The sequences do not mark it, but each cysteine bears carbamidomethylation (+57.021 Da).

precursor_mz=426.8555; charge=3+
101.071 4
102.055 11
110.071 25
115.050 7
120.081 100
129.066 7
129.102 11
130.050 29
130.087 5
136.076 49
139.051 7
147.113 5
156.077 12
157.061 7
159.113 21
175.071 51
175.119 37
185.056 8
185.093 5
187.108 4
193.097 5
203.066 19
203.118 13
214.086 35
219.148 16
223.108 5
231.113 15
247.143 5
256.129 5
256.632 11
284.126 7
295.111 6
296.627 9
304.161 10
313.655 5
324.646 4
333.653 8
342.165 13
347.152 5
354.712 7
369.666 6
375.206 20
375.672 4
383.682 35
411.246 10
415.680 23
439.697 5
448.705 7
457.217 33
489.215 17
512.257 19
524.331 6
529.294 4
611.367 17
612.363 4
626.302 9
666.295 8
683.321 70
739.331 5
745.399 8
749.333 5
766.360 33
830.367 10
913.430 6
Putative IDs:
* DSVFM(+15.99)GNHAER, firm
Monoisotopic mass: 1277.5459 Da
Mass error: -0.9 ppm
Neutral mass: 1277.545 Da
Identified fragments:
120.081 → immonium F
683.321 → y6
175.071 → a2
175.119 → y1
383.682 → y7-CH4SO 2+
766.360 → y7-CH4SO
457.217 → y8-CH4SO 2+
110.071 → immonium H
415.680 → y7 2+
159.113 → int. SV-CO
203.066 → b2
512.257 → y4
489.215 → y8 2+
219.148 → int. VF-CO
342.165 → y6 2+
256.632 → y4 2+
102.055 → immonium E
304.161 → y2
626.302 → y5
333.653 → y6-NH3 2+
666.295 → y6-NH3
185.056 → b2-H2O
284.126 → b3-H2O
913.430 → y8-CH4SO
295.111 → int. FM(+15.99)
247.143 → int. VF
313.655 → y5 2+
187.108 → int. SV

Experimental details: Protein cleavage by trypsin. For these measurements the instrument was Orbitrap Exploris 240 and fragmentation was done by HCD.